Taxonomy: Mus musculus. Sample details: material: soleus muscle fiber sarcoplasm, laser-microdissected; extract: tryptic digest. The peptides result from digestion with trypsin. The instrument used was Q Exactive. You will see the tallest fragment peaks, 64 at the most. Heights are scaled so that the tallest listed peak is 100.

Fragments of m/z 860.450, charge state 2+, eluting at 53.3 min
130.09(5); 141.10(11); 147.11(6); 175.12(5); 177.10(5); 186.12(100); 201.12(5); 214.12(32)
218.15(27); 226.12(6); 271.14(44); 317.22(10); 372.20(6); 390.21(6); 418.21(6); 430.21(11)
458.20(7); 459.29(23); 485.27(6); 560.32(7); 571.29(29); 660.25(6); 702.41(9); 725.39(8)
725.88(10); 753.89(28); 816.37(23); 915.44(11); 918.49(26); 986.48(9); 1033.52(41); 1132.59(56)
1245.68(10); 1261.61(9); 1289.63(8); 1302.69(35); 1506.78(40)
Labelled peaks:
* 186.12 = a(2)
* 1132.59 = y(11)
* 271.14 = b(3)
* 1033.52 = y(10)
* 1506.78 = y(15)
* 1302.69 = y(13)
* 214.12 = b(2)
* 753.89 = y(15)(2+)
* 218.15 = y(2)
* 918.49 = y(9)
* 459.29 = y(5)
* 1245.68 = y(12)
* 725.88 = y(14)(2+) isotope
* 317.22 = y(3)
* 1261.61 = b(12)
* 702.41 = y(7)
* 725.39 = y(14)(2+)
* 390.21 = a(4)
* 147.11 = y(1)
* 418.21 = b(4)
* 130.09 = y(1)-17
* 201.12 = y(2)-17
Top hit: [Carbamidomethyl]-GVGFGLVDSEKDAAVAK (low, 60%)
Precursor neutral mass: 1718.885 Da